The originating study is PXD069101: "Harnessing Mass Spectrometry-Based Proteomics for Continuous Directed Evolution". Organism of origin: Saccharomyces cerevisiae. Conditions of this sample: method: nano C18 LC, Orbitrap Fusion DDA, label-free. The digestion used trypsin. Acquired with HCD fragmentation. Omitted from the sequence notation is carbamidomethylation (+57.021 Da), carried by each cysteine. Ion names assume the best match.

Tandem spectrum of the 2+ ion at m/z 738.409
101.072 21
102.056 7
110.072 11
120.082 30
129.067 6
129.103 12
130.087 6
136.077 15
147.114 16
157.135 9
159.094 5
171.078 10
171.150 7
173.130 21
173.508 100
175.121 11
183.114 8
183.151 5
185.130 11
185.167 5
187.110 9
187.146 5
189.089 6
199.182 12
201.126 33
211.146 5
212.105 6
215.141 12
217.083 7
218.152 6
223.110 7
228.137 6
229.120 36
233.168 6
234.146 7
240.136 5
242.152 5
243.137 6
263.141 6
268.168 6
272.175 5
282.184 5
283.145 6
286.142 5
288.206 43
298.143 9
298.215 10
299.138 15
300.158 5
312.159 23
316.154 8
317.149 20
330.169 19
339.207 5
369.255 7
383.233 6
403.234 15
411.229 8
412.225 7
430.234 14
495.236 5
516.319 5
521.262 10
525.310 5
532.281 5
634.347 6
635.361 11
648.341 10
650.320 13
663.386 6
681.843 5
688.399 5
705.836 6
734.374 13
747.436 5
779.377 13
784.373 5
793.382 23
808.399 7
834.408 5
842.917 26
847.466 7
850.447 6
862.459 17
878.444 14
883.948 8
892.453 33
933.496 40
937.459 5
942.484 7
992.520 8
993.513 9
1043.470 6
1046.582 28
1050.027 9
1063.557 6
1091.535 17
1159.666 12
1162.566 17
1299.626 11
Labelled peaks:
ion	m/z
y1 +K	147.114
y2 +S	234.146
y5 +SEA	521.262
y6 +I	634.347
y7 +I	747.436
y8 +D	862.459
y9 +A	933.496
y10 +L	1046.582
y11 +L	1159.666
b2 +ST	189.089
b3 +Q	317.149
b4 +L	430.234
y1-H2O	129.103
y1-NH3	130.087
y12-H2O++	635.361
b2-H2O	171.078
b3-H2O	299.138
b4-H2O	412.225
b5-H2O	525.310
Imm-Q	101.072
Imm-E	102.056
Likeliest peptide: STQLLADIISEASK (secure)
Explained intensity: 23%; Backbone bonds with an ion: 10 of 13; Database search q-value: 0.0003; Protein: ATP-dependent 6-phosphofructokinase subunit alpha (PFK1, P16861); Protein positions: 834-847; Organism: Saccharomyces cerevisiae; Measured neutral mass: 1474.803 Da; Specificity: one end was not made by the enzyme